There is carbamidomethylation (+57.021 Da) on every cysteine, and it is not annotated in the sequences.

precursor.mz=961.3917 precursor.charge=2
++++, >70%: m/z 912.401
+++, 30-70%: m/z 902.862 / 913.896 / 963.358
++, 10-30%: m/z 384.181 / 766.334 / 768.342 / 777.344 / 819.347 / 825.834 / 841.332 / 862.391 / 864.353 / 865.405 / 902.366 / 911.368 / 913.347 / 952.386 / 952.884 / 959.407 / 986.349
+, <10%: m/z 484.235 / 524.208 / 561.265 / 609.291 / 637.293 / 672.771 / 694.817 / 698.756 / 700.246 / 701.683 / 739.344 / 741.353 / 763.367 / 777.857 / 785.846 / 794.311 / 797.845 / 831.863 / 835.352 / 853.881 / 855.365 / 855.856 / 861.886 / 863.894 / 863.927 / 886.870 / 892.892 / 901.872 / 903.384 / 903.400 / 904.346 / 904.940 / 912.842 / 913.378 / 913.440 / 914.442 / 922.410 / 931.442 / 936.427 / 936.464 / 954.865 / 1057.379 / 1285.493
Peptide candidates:
1. AAEHDLEVAS[+79.9663]EEEQER	confident, 99%
Molecular formula: C74H117N22O36P; Theoretical neutral mass: 1920.7738 Da; Error: -2.6 ppm; Share of listed intensity explained: 34%; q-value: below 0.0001; Source protein: Ankyrin repeat domain-containing protein 26 (ANKRD26, Q9UPS8); Species: Homo sapiens
Fragment annotation:
912.401,prec-98^2+
766.334,b7
952.884,prec-17^2+
986.349,y7
825.834,y13^2+
819.347,y6
865.405,b8
959.407,y8-98
952.386,prec-18^2+
524.208,b5
637.293,b6
1285.493,y10
1057.379,y8
561.265,y4

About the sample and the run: Species: Homo sapiens. The protease used was trypsin. The experiment used autoflex as its mass spectrometer.